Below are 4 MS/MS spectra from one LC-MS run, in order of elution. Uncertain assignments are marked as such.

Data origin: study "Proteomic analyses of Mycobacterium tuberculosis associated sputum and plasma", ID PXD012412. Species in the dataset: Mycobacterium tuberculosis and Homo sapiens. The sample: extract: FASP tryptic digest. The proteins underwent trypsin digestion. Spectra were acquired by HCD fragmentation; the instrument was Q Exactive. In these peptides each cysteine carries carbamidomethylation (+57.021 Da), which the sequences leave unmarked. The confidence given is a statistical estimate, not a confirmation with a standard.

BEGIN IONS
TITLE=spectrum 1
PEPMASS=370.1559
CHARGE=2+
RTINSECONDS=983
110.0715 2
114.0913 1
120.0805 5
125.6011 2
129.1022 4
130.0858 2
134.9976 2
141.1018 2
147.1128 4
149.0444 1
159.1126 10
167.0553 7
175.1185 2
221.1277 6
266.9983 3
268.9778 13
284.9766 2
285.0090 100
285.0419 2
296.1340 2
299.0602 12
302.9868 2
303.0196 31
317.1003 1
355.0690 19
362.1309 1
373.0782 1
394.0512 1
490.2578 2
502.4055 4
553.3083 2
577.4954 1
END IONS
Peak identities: none made
Putative IDs: no confident match

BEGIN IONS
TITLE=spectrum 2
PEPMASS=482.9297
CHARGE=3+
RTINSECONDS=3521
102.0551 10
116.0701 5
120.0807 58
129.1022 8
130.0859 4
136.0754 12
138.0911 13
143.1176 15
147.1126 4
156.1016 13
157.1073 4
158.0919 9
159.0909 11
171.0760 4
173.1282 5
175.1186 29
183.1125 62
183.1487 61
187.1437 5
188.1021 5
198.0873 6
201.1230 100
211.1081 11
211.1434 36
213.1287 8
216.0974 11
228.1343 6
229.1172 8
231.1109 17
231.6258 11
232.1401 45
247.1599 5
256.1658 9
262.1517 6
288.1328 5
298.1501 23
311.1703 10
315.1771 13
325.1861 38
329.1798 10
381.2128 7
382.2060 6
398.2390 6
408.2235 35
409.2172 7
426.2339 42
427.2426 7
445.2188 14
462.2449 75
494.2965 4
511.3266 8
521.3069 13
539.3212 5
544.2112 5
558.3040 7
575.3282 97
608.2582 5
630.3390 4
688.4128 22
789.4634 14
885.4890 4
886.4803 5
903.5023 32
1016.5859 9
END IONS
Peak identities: 136.0754 (immonium Y) | 157.1073 (y1-H2O) | 158.0919 (y1-NH3) | 175.1186 (y1) | 231.6258 (b4++) | 232.1401 (y2) | 288.1328 (b3-H2O) | 398.2390 (int. IGQV) | 408.2235 (y7++) | 445.2188 (b4-NH3) | 462.2449 (b4) | 558.3040 (b5-NH3) | 575.3282 (b5)
Putative IDs:
1) AAYRIGQVQDIGR, probability 85%

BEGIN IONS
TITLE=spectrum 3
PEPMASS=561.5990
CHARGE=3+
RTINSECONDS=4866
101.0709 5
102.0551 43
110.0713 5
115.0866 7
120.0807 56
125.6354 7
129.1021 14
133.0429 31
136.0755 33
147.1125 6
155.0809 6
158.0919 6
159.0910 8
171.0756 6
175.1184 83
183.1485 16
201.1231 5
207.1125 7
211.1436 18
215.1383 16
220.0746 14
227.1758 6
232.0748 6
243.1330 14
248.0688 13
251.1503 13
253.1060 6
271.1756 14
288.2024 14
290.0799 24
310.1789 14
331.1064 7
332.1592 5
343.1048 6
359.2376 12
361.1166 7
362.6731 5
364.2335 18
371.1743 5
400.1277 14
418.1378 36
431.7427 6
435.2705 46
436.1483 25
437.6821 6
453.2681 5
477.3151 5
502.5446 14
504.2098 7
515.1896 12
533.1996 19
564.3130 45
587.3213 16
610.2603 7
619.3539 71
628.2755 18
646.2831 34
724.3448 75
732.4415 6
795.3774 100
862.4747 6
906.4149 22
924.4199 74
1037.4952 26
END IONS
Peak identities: 102.0551 (immonium E) | 120.0807 (immonium F) | 133.0429 (a1) | 158.0919 (y1-NH3) | 175.1184 (y1) | 183.1485 (int. PL-CO) | 211.1436 (int. PL) | 215.1383 (int. LE-CO) | 220.0746 (a2) | 227.1758 (int. LL) | 232.0748 (int. AC) | 243.1330 (int. LE) | 248.0688 (b2) | 271.1756 (y2-NH3) | 288.2024 (y2) | 290.0799 (int. CE) | 331.1064 (b3-H2O) | 343.1048 (int. EAC-H2O) | 361.1166 (int. EAC) | 362.6731 (y5++) | 418.1378 (b4-H2O) | 435.2705 (y3) | 436.1483 (b4) | 453.2681 (int. PLLE) | 515.1896 (b5-H2O) | 533.1996 (b5) | 564.3130 (y4) | 628.2755 (b6-H2O) | 646.2831 (b6) | 724.3448 (y5) | 795.3774 (y6) | 906.4149 (y7-H2O) | 924.4199 (y7) | 1037.4952 (y8)
Putative IDs:
1) CSTSPLLEACEFLR, probability 99%

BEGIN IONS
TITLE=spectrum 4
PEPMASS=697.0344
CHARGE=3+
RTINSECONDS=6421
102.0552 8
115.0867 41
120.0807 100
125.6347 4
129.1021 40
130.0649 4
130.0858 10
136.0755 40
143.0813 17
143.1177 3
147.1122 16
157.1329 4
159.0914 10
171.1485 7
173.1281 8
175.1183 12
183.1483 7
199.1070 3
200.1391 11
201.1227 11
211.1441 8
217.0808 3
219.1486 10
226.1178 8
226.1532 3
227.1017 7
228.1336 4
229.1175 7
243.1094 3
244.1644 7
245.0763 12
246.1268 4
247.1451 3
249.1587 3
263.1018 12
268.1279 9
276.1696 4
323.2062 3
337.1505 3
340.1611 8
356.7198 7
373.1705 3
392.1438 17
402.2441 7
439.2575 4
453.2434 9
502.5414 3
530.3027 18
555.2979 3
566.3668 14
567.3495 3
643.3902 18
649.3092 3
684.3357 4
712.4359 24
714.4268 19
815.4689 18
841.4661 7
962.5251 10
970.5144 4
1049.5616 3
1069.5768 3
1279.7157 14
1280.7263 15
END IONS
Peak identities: none made
Putative IDs: unknown
Part of the spectrum fits: IDSGLYLGSGYFTAIQNLR (3+, m/z 696.70): 175.1183 (y1) | 229.1175 (b2) | 373.1705 (b4) | 402.2441 (y3) | 530.3027 (y4) | 643.3902 (y5) | 714.4268 (y6) | 815.4689 (y7)